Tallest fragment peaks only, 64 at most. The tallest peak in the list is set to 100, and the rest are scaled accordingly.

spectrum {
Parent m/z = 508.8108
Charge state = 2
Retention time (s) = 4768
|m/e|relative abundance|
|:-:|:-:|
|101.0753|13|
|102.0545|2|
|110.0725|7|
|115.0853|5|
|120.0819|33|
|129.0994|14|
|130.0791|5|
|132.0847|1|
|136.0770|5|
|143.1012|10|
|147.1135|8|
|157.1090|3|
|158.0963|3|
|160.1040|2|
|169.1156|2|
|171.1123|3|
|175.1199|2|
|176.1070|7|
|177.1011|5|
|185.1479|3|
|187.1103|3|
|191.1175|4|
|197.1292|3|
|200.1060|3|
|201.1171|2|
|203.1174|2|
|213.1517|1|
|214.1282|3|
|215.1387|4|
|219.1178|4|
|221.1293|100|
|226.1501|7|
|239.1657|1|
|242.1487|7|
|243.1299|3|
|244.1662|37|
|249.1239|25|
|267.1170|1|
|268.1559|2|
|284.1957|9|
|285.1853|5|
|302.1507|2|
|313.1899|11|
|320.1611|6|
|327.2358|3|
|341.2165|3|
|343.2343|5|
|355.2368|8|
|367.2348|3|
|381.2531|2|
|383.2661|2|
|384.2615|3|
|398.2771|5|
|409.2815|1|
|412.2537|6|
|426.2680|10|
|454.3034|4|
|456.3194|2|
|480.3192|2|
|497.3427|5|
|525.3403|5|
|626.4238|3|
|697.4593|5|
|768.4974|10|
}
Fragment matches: 147.1135 is y1 +K, 244.1662 is y2 +P, 343.2343 is y3 +V, 456.3194 is y4 +L, 626.4238 is y6 +GI, 697.4593 is y7 +A, 768.4974 is y8 +A, 249.1239 is b2 +TF, 320.1611 is b3 +A, 302.1507 is b3-18, 221.1293 is a2, 171.1123 is int GI, 197.1292 is int VP, 242.1487 is int AGI, 284.1957 is int GIL, 313.1899 is int AAGI, 355.2368 is int AGIL, 383.2661 is int GILV, 120.0819 is imm F
Potential peptides:
1. TFAAGILVPK (confidence 0.99)
Modified residues: none | Molecular formula: C49H81N11O12 | Matched intensity: 60% | Order not shown by the fragments: T1-F2, G5-I6

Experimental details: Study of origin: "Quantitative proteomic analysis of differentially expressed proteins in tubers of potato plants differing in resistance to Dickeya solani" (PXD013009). Organism: Solanum tuberosum. The study compares tuber proteomes of potato cultivars and diploid Solanum hybrid clones that are highly resistant or susceptible to the soft-rot bacterium Dickeya solani. Tubers were wounded and inoculated with bacteria, mock-inoculated with water, or left intact, and sampled 8 hours later for label-free proteomics. Sample details: material: tuber tissue. The proteins underwent trypsin digestion. The experiment used Q Exactive as its mass spectrometer.